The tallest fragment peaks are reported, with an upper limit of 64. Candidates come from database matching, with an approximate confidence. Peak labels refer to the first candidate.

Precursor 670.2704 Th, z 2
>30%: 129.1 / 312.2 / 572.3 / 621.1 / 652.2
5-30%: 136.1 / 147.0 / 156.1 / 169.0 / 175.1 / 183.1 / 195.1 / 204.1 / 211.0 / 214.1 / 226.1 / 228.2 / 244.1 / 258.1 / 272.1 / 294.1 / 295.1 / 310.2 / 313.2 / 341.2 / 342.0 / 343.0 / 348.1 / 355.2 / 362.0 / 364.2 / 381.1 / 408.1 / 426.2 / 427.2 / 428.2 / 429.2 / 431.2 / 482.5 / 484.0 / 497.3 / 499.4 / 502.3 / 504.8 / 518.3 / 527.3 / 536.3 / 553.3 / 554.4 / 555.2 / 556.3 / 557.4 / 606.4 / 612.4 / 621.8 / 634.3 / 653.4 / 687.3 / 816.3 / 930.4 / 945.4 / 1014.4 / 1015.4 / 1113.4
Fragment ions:
* 175.1 = y1
* 211.0 = b2-17
* 228.2 = b2
* 294.1 = y2-18
* 312.2 = y2
* 426.2 = b4-98
* 427.2 = y3
* 606.4 = y9(2+)
* 621.1 = precursor-98(2+)
* 687.3 = y5
* 816.3 = y6
* 930.4 = b8-98
* 945.4 = y7
* 1014.4 = y8-98
* 1015.4 = y8-98+i
* 1113.4 = y9-98
Suggested sequence: KVS(ph)EEMEDHR
Estimated confidence: confident
Elemental formula: C50H83N16O23PS | Precursor error: -1.0 ppm | Organism: Mus musculus | Observed mass: 1338.526 Da

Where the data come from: Sample source (organism): Mus musculus. The measurements were made on Orbitrap Fusion Lumos. Fragment m/z values are accurate only to about 0.5.